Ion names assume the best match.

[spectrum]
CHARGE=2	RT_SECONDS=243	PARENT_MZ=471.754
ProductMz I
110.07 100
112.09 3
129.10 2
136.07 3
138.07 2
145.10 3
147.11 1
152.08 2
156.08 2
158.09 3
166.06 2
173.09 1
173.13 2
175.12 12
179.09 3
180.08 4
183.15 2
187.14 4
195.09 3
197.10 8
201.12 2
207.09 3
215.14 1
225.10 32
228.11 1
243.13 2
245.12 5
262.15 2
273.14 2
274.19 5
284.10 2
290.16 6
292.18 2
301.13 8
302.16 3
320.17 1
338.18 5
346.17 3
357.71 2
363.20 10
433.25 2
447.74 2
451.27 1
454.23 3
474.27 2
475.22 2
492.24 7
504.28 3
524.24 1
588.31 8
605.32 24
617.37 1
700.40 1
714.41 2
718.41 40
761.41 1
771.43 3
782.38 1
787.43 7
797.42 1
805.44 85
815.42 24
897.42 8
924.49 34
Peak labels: y1 +R = 175.12; y2 +S = 262.15; y3 +T = 363.20; y4 +E = 492.24; y5 +I = 605.32; y6 +I = 718.41; y7 +S = 805.44; b2 +HS = 225.10; b3 +I = 338.18; b4 +I = 451.27; y1-NH3 = 158.09; y2-NH3 = 245.12; y3-NH3 = 346.17; y4-NH3 = 475.22; y6-H2O = 700.40; y7-H2O = 787.43; b2-H2O = 207.09; b3-H2O = 320.17; a2 = 197.10; internal SI-CO = 173.13; internal SI = 201.12; internal IE-CO = 215.14; internal IE = 243.13; imm H = 110.07; imm R-NH3 = 112.09
Top hit: HSIIETSR
Match confidence: very high
Lower-ranked matches: none found
Modified residues: none
Elemental formula: C39H67N13O14
Explained intensity: 69%
Bond coverage: 7 of 7
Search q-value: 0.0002
Neutral mass: 941.493 Da
Order taken from the database: none

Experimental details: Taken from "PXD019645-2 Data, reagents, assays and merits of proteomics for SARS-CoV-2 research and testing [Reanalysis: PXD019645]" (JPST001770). Proteolytic enzyme: trypsin. For these measurements the instrument was Orbitrap Fusion Lumos.